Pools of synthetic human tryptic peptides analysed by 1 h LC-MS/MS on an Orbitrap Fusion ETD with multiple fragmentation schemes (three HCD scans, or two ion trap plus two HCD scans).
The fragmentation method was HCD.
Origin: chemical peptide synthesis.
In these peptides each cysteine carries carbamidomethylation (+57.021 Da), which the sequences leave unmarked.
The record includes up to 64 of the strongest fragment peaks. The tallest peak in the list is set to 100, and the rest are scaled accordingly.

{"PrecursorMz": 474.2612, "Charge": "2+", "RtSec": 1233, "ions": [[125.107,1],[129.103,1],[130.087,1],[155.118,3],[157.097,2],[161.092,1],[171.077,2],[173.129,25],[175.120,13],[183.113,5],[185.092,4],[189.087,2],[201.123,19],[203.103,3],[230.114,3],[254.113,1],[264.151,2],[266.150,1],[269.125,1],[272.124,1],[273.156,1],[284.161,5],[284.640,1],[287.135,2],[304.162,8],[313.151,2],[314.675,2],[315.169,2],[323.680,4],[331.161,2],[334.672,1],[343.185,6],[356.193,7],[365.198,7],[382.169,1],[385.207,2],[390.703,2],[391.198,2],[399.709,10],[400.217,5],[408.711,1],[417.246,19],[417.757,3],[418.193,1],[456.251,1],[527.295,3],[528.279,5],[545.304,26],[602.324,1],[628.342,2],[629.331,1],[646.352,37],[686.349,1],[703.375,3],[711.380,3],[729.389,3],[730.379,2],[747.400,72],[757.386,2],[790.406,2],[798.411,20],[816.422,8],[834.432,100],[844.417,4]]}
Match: ISTTQIER
Estimated probability: 99%
Other possibilities: none close
Calculated monoisotopic mass: 946.5084 Da; Backbone bonds with an ion: 7 of 7; Measured neutral mass: 946.508 Da; Order not fixed by the main ion series: none
Ions assigned:
mz,ion
161.092,int(ST-CO)
171.077,int(ST-H2O)
173.129,a2
175.120,y1
183.113,b2-H2O
185.092,int(TT-H2O)
189.087,int(ST)
201.123,b2
203.103,int(TT)
230.114,int(TQ)
264.151,y4-H2O 2+
273.156,y4 2+
284.161,b3-H2O
287.135,y2-NH3
304.162,y2
313.151,int(TTQ-H2O)
314.675,y5-H2O 2+
315.169,y5-NH3 2+
323.680,y5 2+
331.161,int(TTQ)
365.198,y6-H2O 2+
385.207,b4-H2O
400.217,y3-NH3
408.711,y7-H2O 2+
417.246,y3
418.193,int(STTQ)
527.295,y4-H2O
528.279,y4-NH3
545.304,y4
628.342,y5-H2O
629.331,y5-NH3
646.352,y5
729.389,y6-H2O
730.379,y6-NH3
747.400,y6
816.422,y7-H2O
834.432,y7